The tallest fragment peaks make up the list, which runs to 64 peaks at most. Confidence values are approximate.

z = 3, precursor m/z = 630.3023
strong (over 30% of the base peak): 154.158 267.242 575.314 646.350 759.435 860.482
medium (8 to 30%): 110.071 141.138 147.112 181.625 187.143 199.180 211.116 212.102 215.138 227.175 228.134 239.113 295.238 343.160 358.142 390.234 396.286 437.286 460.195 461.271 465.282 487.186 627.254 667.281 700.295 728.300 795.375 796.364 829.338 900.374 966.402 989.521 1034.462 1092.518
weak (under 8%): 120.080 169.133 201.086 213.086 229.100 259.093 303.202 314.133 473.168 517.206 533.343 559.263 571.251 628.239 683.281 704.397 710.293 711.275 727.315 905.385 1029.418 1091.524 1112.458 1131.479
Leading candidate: LNDPMEEAETIANASGVK (0.99)
Mods: none | Precursor error: -1.8 ppm | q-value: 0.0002 | Neutral mass: 1887.885 Da | Specificity: one end was not made by the enzyme | Residues the ladder does not order: L1-N2, P4-M5, G16-V17
Peak identities:
147.112  y1
187.143  internal TI-CO
201.086  internal EA
213.086  internal DP
215.138  internal TI
228.134  b2
229.100  internal PM
259.093  internal EE
303.202  y3
343.160  b3
358.142  internal PME
390.234  y4
461.271  y5
473.168  internal DPME
487.186  internal PMEE
571.251  b5
575.314  y6
646.350  y7
700.295  b6
759.435  y8
829.338  b7
860.482  y9
900.374  b8
989.521  y10
1029.418  b9
1112.458  b10-H2O

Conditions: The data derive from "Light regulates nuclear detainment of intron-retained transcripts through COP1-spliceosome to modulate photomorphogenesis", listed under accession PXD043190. The sample derives from Arabidopsis thaliana. Sample conditions: genotype: DCS2 overexpression (YFP tag); treatment: immunoprecipitation bait DCS2 (YFP tag). Enzyme used for proteolysis: trypsin. Precursors were fragmented using HCD; instrument: Orbitrap Fusion.